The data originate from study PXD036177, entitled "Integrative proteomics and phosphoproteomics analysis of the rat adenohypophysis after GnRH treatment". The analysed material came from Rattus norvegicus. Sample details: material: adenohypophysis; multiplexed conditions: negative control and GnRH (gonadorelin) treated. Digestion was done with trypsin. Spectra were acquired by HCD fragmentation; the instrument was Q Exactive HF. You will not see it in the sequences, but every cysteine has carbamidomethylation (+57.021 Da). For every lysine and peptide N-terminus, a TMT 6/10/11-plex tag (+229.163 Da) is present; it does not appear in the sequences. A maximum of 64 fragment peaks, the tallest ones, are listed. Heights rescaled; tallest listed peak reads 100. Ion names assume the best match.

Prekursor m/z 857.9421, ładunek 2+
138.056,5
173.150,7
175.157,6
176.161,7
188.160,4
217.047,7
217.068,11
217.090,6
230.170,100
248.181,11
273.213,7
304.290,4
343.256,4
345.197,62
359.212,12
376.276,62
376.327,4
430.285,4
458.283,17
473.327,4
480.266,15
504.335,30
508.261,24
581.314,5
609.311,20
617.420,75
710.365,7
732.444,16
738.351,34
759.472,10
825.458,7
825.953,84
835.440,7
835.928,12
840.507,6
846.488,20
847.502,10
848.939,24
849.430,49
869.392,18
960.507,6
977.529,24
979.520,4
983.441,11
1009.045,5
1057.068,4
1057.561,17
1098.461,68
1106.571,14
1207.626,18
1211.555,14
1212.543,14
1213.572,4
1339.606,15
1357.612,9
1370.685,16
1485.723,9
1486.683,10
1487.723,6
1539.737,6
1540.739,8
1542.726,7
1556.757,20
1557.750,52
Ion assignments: 376.276: y1 +K, 504.335: y2 +Q, 617.420: y3 +L, 732.444: y4 +D, 846.488: y5 +N, 977.529: y6 +M, 1106.571: y7 +E, 1207.626: y8 +T, 1370.685: y9 +Y, 345.197: b1 +D, 508.261: b2 +Y, 609.311: b3 +T, 738.351: b4 +E, 869.392: b5 +M, 983.441: b6 +N, 1098.461: b7 +D, 1211.555: b8 +L, 1339.606: b9 +Q, 960.507: y6-NH3, 480.266: a2, 581.314: a3, 848.939: prec-H2O²⁺, 849.430: prec-NH3²⁺, 230.170: intact tag
Call: DYTEMNDLQK [firm]
Molecular formula: C68[13C]8H121N15[15N]2O25S | Theoretical neutral mass: 1713.8649 Da | Mass error: +2.7 ppm | Matched intensity: 63% | Protein: Glutathione peroxidase 1 (Gpx1, P04041) | Order not fixed by the main ion series: none